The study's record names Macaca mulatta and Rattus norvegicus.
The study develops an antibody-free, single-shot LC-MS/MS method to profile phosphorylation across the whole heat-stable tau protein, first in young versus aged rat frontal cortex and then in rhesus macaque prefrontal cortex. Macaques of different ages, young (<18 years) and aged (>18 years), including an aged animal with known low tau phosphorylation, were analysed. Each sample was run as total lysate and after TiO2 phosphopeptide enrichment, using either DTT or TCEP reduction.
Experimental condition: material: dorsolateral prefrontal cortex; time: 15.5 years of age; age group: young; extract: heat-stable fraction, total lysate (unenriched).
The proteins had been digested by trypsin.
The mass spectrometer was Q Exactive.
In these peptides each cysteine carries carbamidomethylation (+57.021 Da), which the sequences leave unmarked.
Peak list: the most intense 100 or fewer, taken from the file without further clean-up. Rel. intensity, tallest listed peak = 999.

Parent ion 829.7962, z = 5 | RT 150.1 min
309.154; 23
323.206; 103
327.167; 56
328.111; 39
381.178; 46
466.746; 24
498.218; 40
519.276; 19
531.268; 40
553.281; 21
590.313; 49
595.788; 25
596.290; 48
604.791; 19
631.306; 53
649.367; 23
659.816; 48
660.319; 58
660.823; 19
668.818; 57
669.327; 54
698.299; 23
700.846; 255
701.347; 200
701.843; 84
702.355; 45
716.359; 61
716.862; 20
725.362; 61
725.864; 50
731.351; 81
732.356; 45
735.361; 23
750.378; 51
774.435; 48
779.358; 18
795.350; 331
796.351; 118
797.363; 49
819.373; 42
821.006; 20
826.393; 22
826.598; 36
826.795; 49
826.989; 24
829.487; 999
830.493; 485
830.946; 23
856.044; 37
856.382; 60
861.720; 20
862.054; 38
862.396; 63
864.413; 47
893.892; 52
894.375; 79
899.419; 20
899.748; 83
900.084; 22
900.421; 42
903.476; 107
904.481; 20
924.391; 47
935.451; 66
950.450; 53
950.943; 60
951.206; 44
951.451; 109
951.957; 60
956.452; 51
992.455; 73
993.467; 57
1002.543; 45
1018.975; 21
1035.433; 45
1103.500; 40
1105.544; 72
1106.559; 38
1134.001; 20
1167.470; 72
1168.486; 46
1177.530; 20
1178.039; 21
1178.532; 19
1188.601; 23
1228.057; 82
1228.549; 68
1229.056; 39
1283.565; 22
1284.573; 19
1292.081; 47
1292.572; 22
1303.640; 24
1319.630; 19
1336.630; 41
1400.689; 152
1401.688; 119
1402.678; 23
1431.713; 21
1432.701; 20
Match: ESKPPKPADEEAGIIQTSTEHIFSEQKDQEPTTDM[+15.9949]SK
Certainty: 0.99
Other contenders: none
Matched intensity: 39%
Measured neutral mass: 4143.945 Da
Order not fixed by the main ion series: E1-E11, A12-G13, T19-E20, F23-K27, D28-Q29, T32-D34, M35-K37
What each peak is: 323.206 int KPP, 327.167 b3-H2O, 381.178 y3, 466.746 b9-H2O 2+, 531.268 b10-H2O 2+, 595.788 b11-H2O 2+, 604.791 b11 2+, 631.306 b12-H2O 2+, 649.367 b6-H2O, 659.816 b13-H2O 2+, 660.319 b13-NH3 2+, 660.823 b13-NH3 2+ M+1, 668.818 b13 2+, 698.299 y6, 716.359 b14-H2O 2+, 716.862 b14-H2O 2+ M+1, 725.362 b14 2+, 725.864 b14 2+ M+1, 731.351 y7-CH4SO, 732.356 y7-CH4SO M+1, 795.350 y7, 796.351 y7 M+1, 826.393 prec-NH3 5+, 826.598 prec-NH3 5+ M+1, 826.795 prec-NH3 5+ M+2, 826.989 prec-NH3 5+ M+3, 861.720 y22 3+, 862.054 y22 3+ M+1, 862.396 y22 3+ M+2, 893.892 y15 2+, 899.419 y23 3+, 924.391 y8, 950.450 y16 2+, 950.943 y16 2+ M+1, 951.451 y16 2+ M+2, 951.957 y16 2+ M+3, 1018.975 y17 2+, 1035.433 y9-NH3, 1134.001 y19 2+, 1167.470 y10, 1177.530 y20 2+, 1178.039 y20 2+ M+1, 1178.532 y20 2+ M+2, 1228.057 y21 2+, 1228.549 y21 2+ M+1, 1229.056 y21 2+ M+2, 1283.565 y22-NH3 2+, 1292.081 y22 2+, 1292.572 y22 2+ M+1, 1319.630 b13-NH3, 1336.630 b13, 1431.713 b14-H2O